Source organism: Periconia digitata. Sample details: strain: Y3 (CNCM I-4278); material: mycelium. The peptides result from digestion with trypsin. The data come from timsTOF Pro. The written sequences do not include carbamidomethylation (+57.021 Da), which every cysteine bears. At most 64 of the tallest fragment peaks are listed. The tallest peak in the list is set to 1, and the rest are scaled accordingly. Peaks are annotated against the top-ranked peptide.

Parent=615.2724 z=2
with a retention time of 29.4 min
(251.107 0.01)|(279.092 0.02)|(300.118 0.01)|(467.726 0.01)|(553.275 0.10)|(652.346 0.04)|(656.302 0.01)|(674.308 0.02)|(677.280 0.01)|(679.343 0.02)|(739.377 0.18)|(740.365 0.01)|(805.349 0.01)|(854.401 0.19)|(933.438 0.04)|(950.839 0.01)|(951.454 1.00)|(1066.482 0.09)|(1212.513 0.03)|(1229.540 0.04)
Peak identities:
  279.09 b_2
  300.12 int. PDS
  553.28 y_4
  652.35 y_5
  674.31 int. PDSVFQ
  677.28 b_6
  739.38 y_6
  854.40 y_7
  933.44 y_8-18
  951.45 y_8
  1066.48 y_9
  1229.54 parent
Peptide: YDPDSVFQMK
Match probability: 99%
Modified residues: none
Elemental formula: C55H80N12O18S
Precursor mass error: -10.7 ppm
Matched intensity: 93%
Source protein: FAD-binding PCMH-type domain-containing protein (PDIGIT_LOCUS2715, A0A9W4XFE0)
Species: Periconia digitata
Observed mass: 1228.530 Da
Order taken from the database: F7-K10